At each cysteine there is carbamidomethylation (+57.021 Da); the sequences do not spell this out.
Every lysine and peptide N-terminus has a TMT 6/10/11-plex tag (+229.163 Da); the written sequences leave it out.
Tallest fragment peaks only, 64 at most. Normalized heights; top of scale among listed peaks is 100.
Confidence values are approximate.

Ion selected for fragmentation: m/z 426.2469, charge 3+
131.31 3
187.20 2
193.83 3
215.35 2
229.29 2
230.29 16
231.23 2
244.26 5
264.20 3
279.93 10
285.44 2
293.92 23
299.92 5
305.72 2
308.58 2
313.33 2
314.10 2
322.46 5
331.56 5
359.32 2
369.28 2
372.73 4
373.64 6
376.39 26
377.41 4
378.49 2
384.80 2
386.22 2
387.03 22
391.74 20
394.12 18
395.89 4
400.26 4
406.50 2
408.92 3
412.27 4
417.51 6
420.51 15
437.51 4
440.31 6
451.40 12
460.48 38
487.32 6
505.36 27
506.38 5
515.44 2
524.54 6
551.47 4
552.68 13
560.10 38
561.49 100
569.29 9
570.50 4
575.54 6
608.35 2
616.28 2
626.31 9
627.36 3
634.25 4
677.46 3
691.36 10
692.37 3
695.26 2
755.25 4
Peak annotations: y2 505.36, y1 376.39, b3²⁺ 293.92, b5²⁺ 387.03, prec-H2O³⁺ 420.51, b6²⁺ 451.40, y4 691.36, b3-NH3 569.29, y2-H2O 487.32, b2-NH3 440.31, y2 iso1 506.38, b4²⁺ 322.46, y1 iso1 377.41, y3 634.25, y4 iso1 692.37, y1-NH3 359.32
Top candidate: RAEGEEK
Match probability: 99%
Close rivals: none
Mods: only the fixed ones
Elemental formula: C48[13C]8H95N13[15N]2O18
Precursor mass error: +0.0 ppm
Matched intensity: 32%
Bond coverage: 4 of 6
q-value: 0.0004
Source protein: AKT-interacting protein (Aktip, Q64362)
Protein positions: 15-21
Species: Mus musculus
Order not shown by the fragments: R1-E3

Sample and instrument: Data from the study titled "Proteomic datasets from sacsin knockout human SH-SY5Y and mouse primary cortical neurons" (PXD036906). This sample is of Mus musculus origin. For digestion, trypsin was used. Fragmentation mode: CID. Low-resolution MS/MS; allow 0.5 m/z on fragment masses.